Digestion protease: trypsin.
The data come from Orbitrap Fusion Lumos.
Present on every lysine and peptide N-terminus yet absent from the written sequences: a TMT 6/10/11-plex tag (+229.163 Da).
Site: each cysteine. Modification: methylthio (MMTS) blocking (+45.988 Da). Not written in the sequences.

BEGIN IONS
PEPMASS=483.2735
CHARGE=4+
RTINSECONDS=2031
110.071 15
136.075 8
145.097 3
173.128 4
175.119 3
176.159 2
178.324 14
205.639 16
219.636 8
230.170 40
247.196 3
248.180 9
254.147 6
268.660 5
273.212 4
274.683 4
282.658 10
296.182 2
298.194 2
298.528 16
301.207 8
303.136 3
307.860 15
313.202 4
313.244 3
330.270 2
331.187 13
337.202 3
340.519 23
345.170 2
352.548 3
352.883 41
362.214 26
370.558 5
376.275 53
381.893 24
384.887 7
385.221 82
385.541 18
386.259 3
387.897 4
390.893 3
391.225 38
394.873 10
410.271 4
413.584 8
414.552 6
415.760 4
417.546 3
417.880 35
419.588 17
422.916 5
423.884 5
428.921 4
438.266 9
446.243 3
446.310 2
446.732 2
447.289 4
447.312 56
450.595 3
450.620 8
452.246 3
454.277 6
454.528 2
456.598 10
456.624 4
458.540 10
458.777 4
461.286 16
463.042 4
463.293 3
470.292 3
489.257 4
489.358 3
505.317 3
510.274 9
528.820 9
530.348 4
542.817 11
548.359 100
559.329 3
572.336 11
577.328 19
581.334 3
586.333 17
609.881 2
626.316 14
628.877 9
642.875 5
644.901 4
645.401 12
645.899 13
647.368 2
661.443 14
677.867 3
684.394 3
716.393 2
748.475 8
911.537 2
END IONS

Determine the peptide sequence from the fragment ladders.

Precursor m/z = 483.2735, charge = 4+, neutral mass = 1929.065 Da.

y fragments, read from the C-terminus, starting with one water and one proton (19.018):
y1 376.275: +357.257 = K(+229.16)
y2 447.312: +71.037 = A
y3 548.359: +101.047 = T
y4 661.443: +113.084 = L/I
y5 748.475: +87.032 = S
y6 911.537: +163.062 = Y
End of the y ladder to MH+: 1018.54 = an unassigned stretch

For the b series, read from the N-terminus and start from a proton (1.007):
b1 301.207: +300.200 = A with the terminal +229.16
b2 438.266: +137.059 = H

From b 438.266, y 911.537 and the neutral mass: 581.28 = an unassigned stretch

Partial sequence: AH(581.28 Da)YSLTAK. L is written for L/I.

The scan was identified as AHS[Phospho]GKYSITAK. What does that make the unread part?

581.28 = S[Phospho]GK[TMT6plex] (calculated 581.278)
The peptide's calculated mass is 1929.069 Da.

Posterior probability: 0.99
What each peak is:
y3: 548.359
y2: 447.312
y1: 376.275
tag ion: 230.170
b5+++: 340.519
b7-H3PO4++: 586.333
b5-H3PO4++: 461.286
immonium H: 110.071
b7-H2O++: 626.316
y4: 661.443
b6-H3PO4++: 542.817
b4-H3PO4++: 282.658
b6+++: 394.873
b2: 438.266
b5++: 510.274
y5: 748.475
immonium Y: 136.075
b2++: 219.636
b1: 301.207
b3-H3PO4++: 254.147
b7+++: 423.884
b8-H3PO4++: 642.875
a1: 273.212
y3-H2O: 530.348
y3++: 274.683
p-H3PO4++++: 458.777
a2: 410.271
b3++: 303.136
y6: 911.537